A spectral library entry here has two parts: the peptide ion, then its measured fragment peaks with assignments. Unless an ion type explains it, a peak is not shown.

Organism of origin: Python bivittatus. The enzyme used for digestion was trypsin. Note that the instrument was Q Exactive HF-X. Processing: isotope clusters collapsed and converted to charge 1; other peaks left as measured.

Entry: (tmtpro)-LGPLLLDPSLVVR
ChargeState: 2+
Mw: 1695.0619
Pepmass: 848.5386
mz_array: [175.119,257.161,268.165,280.165,298.176,305.214,390.303,397.244,418.299,475.320,652.413,657.461,670.424,685.457,785.451,798.541,911.627,1011.620,1026.652]
intensity_array: [7,1,2,1,2,6,6,2,19,8,1,2,100,6,1,7,2,2,26]
assignment: ["y1","y2-NH3","internal-GPL","internal-PSL-H2O","internal-PSL","tag ion","a1","internal-PSLV","b1","b2","y6-H2O","a4","y6","b4","y7","b5","b6","y9","b7"]
ID confidence: 0.99

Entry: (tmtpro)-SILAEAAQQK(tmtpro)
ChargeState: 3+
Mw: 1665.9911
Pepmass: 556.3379
mz_array: [115.087,143.081,173.092,183.076,185.128,200.103,201.087,226.163,254.113,257.124,271.140,272.124,305.214,314.171,364.251,392.246,451.320,477.336,487.320,505.330,561.368,562.351,579.378,590.420,618.414,661.457,689.425,689.452,690.410,707.437,761.447,778.473,790.499,800.484,818.494,849.510,889.531,960.569]
intensity_array: [5,5,3,4,3,7,23,2,1,2,1,3,10,3,1,17,63,6,5,48,9,25,34,5,100,3,9,89,19,11,4,5,5,1,52,2,8,3]
assignment: ["internal-AA-CO","internal-AA","internal-AE-CO","internal-AE-H2O","internal-LA","internal-AQ","internal-AE","y1^2","internal-AEA-H2O","internal-QQ","internal-AAQ","internal-AEA","tag ion","internal-LAE","a1","b1","y1","a2","b2-H2O","b2","y2-H2O","y2-NH3","y2","a3","b3","a4","y3-H2O","b4","y3-NH3","y3","y4-NH3","y4","a5","b5-H2O","b5","y5","b6","b7"]
ID confidence: 0.99

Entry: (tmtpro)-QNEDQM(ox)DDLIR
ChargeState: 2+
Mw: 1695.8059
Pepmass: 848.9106
mz_array: [158.092,175.119,271.178,288.203,305.214,384.263,401.287,405.278,433.273,499.288,516.314,547.316,631.341,648.363,676.359,714.380,763.392,791.386,842.437,891.450,906.435,919.443,957.464,1086.506,1117.509,1181.505,1200.551,1232.535,1264.546,1296.535,1345.619,1696.814]
intensity_array: [4,42,9,6,8,4,62,7,25,3,52,7,7,4,12,4,4,42,36,7,13,15,9,4,12,3,13,24,3,8,5,100]
assignment: ["y1-NH3","y1","y2-NH3","y2","tag ion","y3-NH3","y3","a1","b1","y4-NH3","y4","b2","y5","a3","b3","y6-CH4SO","a4","b4","y7-CH4SO","a5","y7","b5","y8-CH4SO","y9-CH4SO","b7-CH4SO","b7","y10-CH4SO","b8-CH4SO","y10","b8","b9-CH4SO","prec"]
ID confidence: 0.99

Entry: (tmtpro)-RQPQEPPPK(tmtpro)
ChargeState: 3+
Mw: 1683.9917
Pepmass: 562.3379
mz_array: [231.161,286.677,295.191,305.214,335.204,337.151,343.717,355.162,451.320,461.316,548.373,572.348,589.373,617.846,645.425,742.478,786.490,797.457,814.485,915.532,926.500,943.528,1040.580,1096.633,1137.633]
intensity_array: [4,3,4,17,3,2,4,5,32,7,58,20,4,3,67,67,5,4,19,74,14,100,60,2,18]
assignment: ["b1^2","b2-NH3^2","b2^2","tag ion","b3-NH3^2","internal-PQE-H2O","b3^2","internal-PQE","y1","b1","y2","b2-NH3","b2","b8^2","y3","y4","a4","b4-NH3","b4","a5","b5-NH3","b5","b6","y7","b7"]
ID confidence: 0.99

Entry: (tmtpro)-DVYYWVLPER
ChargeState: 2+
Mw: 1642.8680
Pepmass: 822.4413
mz_array: [112.087,136.076,158.092,159.092,175.119,305.214,384.187,401.214,420.241,449.218,491.315,497.271,513.213,514.298,519.310,612.282,613.367,654.377,682.373,799.447,817.440,845.436,962.510,1003.521,1031.515,1125.572,1130.584,1224.641,1243.668,1643.874]
intensity_array: [2,4,2,14,27,4,18,15,19,2,2,4,2,8,8,3,4,2,14,7,3,25,7,5,15,8,11,47,5,100]
assignment: ["imm(R-NH3)","imm(Y)","y1-NH3","imm(W)","y1","tag ion","y3-NH3","y3","b1","internal-YWV","a2","y4-NH3","internal-YYW","y4","b2","internal-VYYW","y5","a3","b3","y6","a4","b4","y7","a5","b5","y8","b6","y9","b7","prec"]
ID confidence: 0.99